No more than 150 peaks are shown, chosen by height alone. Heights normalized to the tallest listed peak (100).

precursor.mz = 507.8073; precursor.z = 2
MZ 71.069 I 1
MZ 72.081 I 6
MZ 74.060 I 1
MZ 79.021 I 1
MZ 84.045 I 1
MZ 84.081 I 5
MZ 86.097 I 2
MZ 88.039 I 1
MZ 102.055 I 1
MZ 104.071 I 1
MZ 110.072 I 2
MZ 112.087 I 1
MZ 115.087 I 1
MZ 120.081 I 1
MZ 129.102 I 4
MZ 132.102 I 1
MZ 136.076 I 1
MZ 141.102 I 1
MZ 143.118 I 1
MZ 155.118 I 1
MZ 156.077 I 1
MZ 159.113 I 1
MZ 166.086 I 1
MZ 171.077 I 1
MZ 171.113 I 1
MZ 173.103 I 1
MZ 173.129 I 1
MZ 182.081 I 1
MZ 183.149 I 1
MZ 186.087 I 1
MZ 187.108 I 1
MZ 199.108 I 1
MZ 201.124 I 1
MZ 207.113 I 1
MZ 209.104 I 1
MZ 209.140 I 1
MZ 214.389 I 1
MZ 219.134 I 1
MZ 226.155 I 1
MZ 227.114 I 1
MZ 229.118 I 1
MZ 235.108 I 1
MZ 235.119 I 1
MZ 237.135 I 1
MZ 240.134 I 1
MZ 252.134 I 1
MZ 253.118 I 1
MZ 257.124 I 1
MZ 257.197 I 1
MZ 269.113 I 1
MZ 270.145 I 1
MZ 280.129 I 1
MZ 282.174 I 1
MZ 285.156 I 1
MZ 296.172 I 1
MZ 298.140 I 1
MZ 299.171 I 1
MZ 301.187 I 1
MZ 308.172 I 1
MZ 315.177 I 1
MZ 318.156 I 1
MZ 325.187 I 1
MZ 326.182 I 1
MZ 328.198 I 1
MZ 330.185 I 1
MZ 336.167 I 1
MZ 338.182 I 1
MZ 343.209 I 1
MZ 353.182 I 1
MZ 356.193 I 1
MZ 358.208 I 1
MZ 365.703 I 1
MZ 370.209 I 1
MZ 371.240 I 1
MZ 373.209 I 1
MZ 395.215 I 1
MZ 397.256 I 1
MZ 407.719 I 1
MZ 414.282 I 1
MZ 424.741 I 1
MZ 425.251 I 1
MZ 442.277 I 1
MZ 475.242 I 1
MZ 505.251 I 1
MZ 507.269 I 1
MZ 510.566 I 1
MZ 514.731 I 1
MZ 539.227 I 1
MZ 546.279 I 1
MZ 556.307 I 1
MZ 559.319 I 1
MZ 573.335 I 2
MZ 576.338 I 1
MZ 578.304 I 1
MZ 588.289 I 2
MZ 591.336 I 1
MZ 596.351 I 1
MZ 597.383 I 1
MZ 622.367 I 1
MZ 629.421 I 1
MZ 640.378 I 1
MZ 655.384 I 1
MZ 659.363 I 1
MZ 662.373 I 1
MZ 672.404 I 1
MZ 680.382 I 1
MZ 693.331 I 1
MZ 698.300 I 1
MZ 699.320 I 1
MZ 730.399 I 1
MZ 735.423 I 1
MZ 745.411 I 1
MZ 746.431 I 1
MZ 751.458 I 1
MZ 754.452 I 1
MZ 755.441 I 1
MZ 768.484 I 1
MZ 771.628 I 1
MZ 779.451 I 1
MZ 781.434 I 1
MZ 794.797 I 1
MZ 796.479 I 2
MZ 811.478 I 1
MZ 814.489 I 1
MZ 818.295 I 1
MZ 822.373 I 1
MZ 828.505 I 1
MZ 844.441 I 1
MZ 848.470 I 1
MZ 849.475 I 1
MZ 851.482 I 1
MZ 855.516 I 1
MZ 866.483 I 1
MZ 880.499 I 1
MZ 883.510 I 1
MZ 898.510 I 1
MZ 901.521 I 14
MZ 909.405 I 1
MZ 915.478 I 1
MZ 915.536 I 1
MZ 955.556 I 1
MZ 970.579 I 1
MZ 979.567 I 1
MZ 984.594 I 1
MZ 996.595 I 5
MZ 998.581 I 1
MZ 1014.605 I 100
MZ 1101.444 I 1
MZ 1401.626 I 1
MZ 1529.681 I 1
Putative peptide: VSRVPTRSL
Reliability: 90%
Competing matches: nothing close
Modifications: none | Chemical formula: C43H79N15O13 | Calculated monoisotopic mass: 1013.5982 Da | Precursor mass error: +1.8 ppm | Explained intensity: 68% | Backbone bonds with an ion: 7 of 8 | Source protein: NADH dehydrogenase [ubiquinone] iron-sulfur protein 4, mitochondrial (NDUFS4, O43181) | Protein positions: 27-35 | Organism: Homo sapiens | Order not shown by the fragments: P5-T6
Assignments: 72.081: imm V, 74.060: imm T, 86.097: imm L/I, 112.087: imm R-NH3, 132.102: y1, 159.113: a2, 187.108: b2, 201.124: y2-H2O, 219.134: y2, 326.182: b3-NH3, 343.209: b3, 358.208: y3-NH3, 414.282: a4, 425.251: b4-NH3, 442.277: b4, 556.307: y5-NH3, 573.335: y5, 622.367: b6-H2O, 640.378: b6, 655.384: y6-NH3, 672.404: y6, 768.484: a7, 779.451: b7-NH3, 796.479: b7, 811.478: y7-NH3, 828.505: y7, 855.516: a8, 866.483: b8-NH3, 883.510: b8, 898.510: y8-NH3, 915.536: y8, 1014.605: p

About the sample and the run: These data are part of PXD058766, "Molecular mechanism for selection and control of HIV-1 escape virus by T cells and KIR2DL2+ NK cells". Species listed for the study: Homo sapiens and Human immunodeficiency virus 1. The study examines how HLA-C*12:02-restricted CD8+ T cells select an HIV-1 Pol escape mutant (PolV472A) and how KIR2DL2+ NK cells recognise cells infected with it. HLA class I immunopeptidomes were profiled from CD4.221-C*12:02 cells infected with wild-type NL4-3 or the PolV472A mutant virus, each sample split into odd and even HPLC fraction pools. Sample details: strain: CD4.221-C*12:02; material: B lymphoblastoid cells; treatment: HIV-1 NL4-3 PolV472A infection; genotype: virus Pol V472A mutant; time: 3 days post infection; extract: HLA class I peptides (W6/32 immunoprecipitation); fraction: even fraction pool. The peptides were measured without protease digestion. The peptides were measured on Q Exactive HF.